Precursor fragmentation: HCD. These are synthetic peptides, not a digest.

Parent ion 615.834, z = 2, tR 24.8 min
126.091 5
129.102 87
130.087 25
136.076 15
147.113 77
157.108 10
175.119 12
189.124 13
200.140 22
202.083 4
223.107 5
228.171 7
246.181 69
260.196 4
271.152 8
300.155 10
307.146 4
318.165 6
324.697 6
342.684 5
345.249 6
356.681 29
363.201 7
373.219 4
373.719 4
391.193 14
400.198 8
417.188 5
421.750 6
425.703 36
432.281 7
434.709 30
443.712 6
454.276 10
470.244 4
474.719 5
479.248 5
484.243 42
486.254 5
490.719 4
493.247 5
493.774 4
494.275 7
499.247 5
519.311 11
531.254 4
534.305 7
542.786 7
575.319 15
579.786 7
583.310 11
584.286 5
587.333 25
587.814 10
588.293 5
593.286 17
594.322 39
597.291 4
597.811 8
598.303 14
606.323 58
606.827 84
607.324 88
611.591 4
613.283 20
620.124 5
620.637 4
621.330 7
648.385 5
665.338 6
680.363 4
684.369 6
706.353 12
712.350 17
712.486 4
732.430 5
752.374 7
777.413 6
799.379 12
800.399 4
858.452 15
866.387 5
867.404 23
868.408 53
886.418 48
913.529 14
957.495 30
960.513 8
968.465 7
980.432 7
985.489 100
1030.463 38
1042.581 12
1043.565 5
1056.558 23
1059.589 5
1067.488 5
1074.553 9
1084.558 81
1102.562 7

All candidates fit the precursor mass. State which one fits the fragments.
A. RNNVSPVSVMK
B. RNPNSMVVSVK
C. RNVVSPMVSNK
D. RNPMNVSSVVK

Result: D, RNPMNVSSVVK.

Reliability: 99%
Peak assignments: {"147.113": "y_1", "246.181": "y_2", "345.249": "y_3", "432.281": "y_4", "519.311": "y_5", "732.430": "y_7", "960.513": "y_9", "1074.553": "y_10", "271.152": "b_2", "499.247": "b_4", "613.283": "b_5", "307.146": "b_5 2+", "712.350": "b_6", "356.681": "b_6 2+", "799.379": "b_7", "400.198": "b_7 2+", "886.418": "b_8", "443.712": "b_8 2+", "985.489": "b_9", "493.247": "b_9 2+", "1084.558": "b_10", "542.786": "b_10 2+", "129.102": "y_1-H2O", "130.087": "y_1-NH3", "228.171": "y_2-H2O", "1056.558": "y_10-H2O", "391.193": "b_7-H2O 2+", "868.408": "b_8-H2O", "434.709": "b_8-H2O 2+", "968.465": "b_9-NH3", "484.243": "b_9-H2O 2+", "957.495": "a_9", "606.827": "parent-H2O 2+", "607.324": "parent-NH3 2+"}